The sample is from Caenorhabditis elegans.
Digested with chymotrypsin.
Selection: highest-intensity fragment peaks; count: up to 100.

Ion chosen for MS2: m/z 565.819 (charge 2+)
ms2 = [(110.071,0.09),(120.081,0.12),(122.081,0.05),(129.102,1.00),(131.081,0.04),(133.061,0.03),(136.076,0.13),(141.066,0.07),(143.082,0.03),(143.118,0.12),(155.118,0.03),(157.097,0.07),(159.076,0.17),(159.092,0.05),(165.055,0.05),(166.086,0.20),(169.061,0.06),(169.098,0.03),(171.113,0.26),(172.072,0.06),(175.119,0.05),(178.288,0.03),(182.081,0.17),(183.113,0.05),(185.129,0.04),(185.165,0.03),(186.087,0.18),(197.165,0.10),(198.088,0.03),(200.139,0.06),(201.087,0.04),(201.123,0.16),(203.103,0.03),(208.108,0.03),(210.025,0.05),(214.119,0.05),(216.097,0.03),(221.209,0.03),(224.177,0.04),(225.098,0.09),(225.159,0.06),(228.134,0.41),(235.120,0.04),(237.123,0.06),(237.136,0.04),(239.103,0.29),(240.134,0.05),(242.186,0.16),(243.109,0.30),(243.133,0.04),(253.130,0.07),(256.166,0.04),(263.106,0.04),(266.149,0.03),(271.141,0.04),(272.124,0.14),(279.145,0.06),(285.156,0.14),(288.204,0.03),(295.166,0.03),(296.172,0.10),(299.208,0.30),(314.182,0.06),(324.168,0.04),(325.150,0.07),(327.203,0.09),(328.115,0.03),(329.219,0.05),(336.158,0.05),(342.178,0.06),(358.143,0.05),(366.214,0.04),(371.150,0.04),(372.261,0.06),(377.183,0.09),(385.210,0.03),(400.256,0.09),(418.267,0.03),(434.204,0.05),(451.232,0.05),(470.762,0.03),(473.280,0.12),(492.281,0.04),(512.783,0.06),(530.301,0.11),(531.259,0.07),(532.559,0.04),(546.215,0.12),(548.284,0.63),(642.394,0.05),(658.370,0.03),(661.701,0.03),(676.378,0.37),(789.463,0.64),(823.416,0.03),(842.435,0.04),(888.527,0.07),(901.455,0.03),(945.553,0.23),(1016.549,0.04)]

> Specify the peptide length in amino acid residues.
10 residues in total.

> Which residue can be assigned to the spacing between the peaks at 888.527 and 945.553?
Difference 57.026, in line with glycine (G) (residue mass 57.021).

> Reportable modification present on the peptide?
None.

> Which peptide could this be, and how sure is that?
ANGVIKPREF
Est. probability: 99%

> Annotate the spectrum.
  120.081 Imm-F
  166.086 y1
  169.061 b2-NH3
  186.087 b2
  225.098 b3-H2O
  243.109 b3
  271.141 int(NGV)
  314.182 a4
  324.168 b4-H2O
  325.150 b4-NH3
  342.178 b4
  434.204 y3-NH3
  451.232 y3
  473.280 y8++
  530.301 y9++
  531.259 y4-NH3
  548.284 y4
  658.370 y5-H2O
  676.378 y5
  789.463 y6
  888.527 y7
  945.553 y8